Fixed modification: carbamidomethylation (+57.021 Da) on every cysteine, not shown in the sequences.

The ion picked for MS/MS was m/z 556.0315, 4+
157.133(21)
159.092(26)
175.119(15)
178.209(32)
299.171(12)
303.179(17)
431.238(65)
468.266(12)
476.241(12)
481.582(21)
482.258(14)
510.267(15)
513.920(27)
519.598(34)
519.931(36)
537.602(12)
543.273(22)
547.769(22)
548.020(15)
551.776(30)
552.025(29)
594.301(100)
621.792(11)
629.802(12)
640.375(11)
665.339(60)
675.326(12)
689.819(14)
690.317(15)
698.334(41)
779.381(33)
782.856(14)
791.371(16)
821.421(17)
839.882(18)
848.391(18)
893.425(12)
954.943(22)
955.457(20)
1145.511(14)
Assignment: KALNVNWHIDHNNAYQQR
Match confidence: 0.99
Precursor error: +1.4 ppm; Bonds covered: 13 of 17; Order not fixed by the main ion series: K1-L3, N4-V5, D10-H11
Peaks accounted for:
594.301 → y(4)+
431.238 → y(3)+
665.339 → y(5)+
698.334 → y(11)++
519.931 → b(13)+++ 13C
519.598 → b(13)+++
779.381 → y(6)+
551.776 → parent-NH3++++
552.025 → parent-NH3++++ 13C
159.092 → immonium W
543.273 → b(14)+++
954.943 → y(15)++
481.582 → b(12)+++
848.391 → y(13)++
839.882 → y(13)-NH3++
303.179 → y(2)+
791.371 → y(12)++
690.317 → y(11)-NH3++ 13C
175.119 → y(1)+
482.258 → b(8)++
782.856 → y(12)-NH3++
1145.511 → y(9)+
689.819 → y(11)-NH3++
629.802 → y(10)++
893.425 → y(7)+
299.171 → int. ALN
640.375 → b(6)+

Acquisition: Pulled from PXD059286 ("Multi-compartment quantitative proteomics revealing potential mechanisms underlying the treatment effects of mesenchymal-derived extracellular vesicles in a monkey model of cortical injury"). The sample derives from Macaca mulatta. Aged female rhesus monkeys received a cortical injury to the hand area of primary motor cortex and were given intravenous vehicle (PBS) or mesenchymal stromal cell-derived extracellular vesicles; brain tissue, CSF and plasma proteomes were profiled over time. These runs are depleted plasma collected 14 days after injury, before the second infusion, from six monkeys. Protease for the digest: trypsin. Instrument and fragmentation method: Orbitrap Fusion Lumos, HCD.